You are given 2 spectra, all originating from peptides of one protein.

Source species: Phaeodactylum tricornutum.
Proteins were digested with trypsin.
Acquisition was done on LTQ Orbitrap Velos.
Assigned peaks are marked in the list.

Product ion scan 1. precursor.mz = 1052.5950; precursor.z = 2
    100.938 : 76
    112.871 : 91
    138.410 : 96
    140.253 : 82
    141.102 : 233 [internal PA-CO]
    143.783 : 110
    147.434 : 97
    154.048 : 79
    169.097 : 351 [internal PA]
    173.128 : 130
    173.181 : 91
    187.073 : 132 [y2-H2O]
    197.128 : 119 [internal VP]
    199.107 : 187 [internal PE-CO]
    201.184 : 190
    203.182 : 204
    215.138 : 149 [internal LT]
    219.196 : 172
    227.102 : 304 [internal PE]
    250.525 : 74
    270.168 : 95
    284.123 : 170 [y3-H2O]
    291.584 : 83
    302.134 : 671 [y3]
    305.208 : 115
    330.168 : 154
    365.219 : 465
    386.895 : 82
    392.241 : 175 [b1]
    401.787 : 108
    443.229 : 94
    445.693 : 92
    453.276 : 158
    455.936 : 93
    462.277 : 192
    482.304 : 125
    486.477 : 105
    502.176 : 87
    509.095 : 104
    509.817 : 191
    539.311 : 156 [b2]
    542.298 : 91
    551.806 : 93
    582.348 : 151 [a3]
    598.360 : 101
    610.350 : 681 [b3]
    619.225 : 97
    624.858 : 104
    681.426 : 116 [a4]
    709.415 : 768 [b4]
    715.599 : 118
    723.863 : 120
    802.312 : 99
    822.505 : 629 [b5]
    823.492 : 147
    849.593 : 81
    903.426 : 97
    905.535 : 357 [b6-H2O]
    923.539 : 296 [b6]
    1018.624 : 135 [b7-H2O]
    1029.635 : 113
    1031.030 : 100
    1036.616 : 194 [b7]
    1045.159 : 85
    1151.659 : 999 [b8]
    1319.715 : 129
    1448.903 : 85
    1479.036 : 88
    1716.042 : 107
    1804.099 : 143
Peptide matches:
  [iTRAQ8plex]-SFAVLTLDPALTVAVPEG (0.99)

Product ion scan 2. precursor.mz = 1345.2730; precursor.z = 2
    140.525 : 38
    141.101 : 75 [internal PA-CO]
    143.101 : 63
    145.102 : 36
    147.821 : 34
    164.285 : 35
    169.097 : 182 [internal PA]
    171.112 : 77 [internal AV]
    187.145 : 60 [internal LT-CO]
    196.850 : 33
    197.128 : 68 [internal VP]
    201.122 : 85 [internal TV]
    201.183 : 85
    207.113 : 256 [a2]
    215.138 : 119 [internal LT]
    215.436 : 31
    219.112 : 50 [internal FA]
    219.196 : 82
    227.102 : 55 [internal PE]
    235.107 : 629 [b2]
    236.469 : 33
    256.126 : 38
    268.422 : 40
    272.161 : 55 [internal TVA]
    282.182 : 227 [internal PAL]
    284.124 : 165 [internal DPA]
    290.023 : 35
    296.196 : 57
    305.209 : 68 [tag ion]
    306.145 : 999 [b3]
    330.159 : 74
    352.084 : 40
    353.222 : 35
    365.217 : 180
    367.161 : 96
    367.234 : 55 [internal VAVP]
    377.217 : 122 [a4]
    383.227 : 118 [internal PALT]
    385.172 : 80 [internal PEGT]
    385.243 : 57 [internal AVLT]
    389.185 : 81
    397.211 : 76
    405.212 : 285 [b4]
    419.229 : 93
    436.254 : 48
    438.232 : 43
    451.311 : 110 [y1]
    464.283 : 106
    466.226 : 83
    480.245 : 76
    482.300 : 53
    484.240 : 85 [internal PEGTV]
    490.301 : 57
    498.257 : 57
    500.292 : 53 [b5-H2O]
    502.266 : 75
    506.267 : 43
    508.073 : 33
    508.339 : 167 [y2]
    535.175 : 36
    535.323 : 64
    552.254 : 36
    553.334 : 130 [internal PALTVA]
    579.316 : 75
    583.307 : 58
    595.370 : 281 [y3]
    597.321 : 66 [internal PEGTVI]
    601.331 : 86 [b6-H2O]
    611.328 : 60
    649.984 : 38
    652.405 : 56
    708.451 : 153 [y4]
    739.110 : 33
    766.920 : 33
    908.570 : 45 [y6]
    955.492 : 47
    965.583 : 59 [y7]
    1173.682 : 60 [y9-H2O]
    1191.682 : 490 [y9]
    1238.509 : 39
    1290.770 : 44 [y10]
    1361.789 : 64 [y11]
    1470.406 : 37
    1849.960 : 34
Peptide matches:
  SFAVLTLDPALTVAVPEGTVISGK[iTRAQ8plex] (0.99)

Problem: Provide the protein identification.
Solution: Uncharacterized protein (PTTT1_LOCUS39312, A0A8J9TIT4).

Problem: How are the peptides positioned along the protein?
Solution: SFAVLTLDPALTVAVPEG (37-54), SFAVLTLDPALTVAVPEGTVISGK (37-60).

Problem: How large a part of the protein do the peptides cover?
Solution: The covered part amounts to 24 of 210 residues (11%).